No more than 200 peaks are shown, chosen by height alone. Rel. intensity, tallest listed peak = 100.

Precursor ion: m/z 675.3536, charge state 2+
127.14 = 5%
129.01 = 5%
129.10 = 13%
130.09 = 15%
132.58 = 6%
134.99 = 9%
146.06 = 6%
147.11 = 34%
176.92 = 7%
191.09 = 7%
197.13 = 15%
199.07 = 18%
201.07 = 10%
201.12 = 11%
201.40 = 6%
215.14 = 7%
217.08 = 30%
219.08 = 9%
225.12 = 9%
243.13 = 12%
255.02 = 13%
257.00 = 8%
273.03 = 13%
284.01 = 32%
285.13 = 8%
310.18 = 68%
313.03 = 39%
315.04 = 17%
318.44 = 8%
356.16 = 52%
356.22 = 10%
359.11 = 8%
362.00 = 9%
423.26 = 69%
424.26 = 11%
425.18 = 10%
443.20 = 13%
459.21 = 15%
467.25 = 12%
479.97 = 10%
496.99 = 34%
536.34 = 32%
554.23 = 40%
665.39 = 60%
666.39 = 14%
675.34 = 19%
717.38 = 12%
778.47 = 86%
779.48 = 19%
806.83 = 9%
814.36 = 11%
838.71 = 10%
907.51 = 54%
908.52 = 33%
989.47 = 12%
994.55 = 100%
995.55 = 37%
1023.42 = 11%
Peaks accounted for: 147.11 [y1 +K], 310.18 [y2 +Y], 423.26 [y3 +L], 536.34 [y4 +I], 665.39 [y5 +E], 778.47 [y6 +L], 907.51 [y7 +E], 994.55 [y8 +S], 225.12 [b2 +(pyro)-QI], 356.16 [b3 +M], 443.20 [b4 +S], 814.36 [b7 +ELE], 129.10 [y1-H2O], 130.09 [y1-NH3], 425.18 [b4-H2O], 554.23 [b5-H2O], 197.13 [a2], 191.09 [int. MS-CO], 199.07 [int. SE-H2O], 201.07 [int. MS-H2O], 215.14 [int. EL-CO], 217.08 [int. SE], 219.08 [int. MS], 243.13 [int. EL], 356.22 [int. LEI], 459.21 [int. SELE], 424.26 [y3 13C], 779.48 [y6 13C], 908.52 [y7 13C], 995.55 [y8 13C]
Call: (pyro)-QIMSELEILYK (almost certain, 99%)
Mods: cyclisation to pyroglutamate on the N-terminus
Source protein: Dual specificity mitogen-activated protein kinase kinase 5 (MAP2K5, Q13163)
Residues: 208-218
Protein's organism: Homo sapiens
Measured neutral mass: 1348.693 Da
Order taken from the database: Q1-I2

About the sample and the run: organism=Homo sapiens. The peptides result from digestion with trypsin. Peptide fragmentation: HCD.